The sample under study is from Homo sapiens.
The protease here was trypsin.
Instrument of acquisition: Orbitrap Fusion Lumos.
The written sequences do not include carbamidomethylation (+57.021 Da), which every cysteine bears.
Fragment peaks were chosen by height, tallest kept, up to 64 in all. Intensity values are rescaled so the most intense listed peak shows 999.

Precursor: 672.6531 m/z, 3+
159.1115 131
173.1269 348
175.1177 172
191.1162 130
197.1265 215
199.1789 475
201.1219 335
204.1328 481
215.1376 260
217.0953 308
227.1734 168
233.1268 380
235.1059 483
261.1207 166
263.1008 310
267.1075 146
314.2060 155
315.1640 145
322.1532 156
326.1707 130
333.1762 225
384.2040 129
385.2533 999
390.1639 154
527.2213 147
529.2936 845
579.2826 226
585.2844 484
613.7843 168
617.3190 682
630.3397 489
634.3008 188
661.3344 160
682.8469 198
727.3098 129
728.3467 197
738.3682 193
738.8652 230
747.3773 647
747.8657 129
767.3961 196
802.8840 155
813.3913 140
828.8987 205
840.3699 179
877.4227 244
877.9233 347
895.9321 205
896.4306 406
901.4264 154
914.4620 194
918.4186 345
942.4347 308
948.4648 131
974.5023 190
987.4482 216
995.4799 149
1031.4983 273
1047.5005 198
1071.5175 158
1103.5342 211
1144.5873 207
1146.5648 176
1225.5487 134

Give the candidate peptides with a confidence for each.
FDPYEHEALFHTPVEGK (0.99)

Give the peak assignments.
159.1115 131 ?
173.1269 348 ?
175.1177 172 ?
191.1162 130 ?
197.1265 215 ?
199.1789 475 ?
201.1219 335 ?
204.1328 481 y2
215.1376 260 ?
217.0953 308 ?
227.1734 168 ?
233.1268 380 ?
235.1059 483 a2
261.1207 166 ?
263.1008 310 b2
267.1075 146 ?
314.2060 155 ?
315.1640 145 y3-18
322.1532 156 ?
326.1707 130 internal PVE
333.1762 225 y3
384.2040 129 y7(2+)
385.2533 999 ?
390.1639 154 internal PYE
527.2213 147 internal PYEH
529.2936 845 y5
579.2826 226 ?
585.2844 484 y15(3+)
613.7843 168 ?
617.3190 682 ?
630.3397 489 y6
634.3008 188 ?
661.3344 160 ?
682.8469 198 y12(2+)
727.3098 129 ?
728.3467 197 ?
738.3682 193 y13-18(2+)
738.8652 230 y13-18(2+) isotope
747.3773 647 y13(2+)
747.8657 129 ?
767.3961 196 y7
802.8840 155 ?
813.3913 140 ?
828.8987 205 y14(2+)
840.3699 179 ?
877.4227 244 y15(2+)
877.9233 347 y15(2+) isotope
895.9321 205 ?
896.4306 406 ?
901.4264 154 ?
914.4620 194 y8
918.4186 345 ?
942.4347 308 ?
948.4648 131 ?
974.5023 190 ?
987.4482 216 ?
995.4799 149 ?
1031.4983 273 ?
1047.5005 198 ?
1071.5175 158 ?
1103.5342 211 ?
1144.5873 207 ?
1146.5648 176 ?
1225.5487 134 ?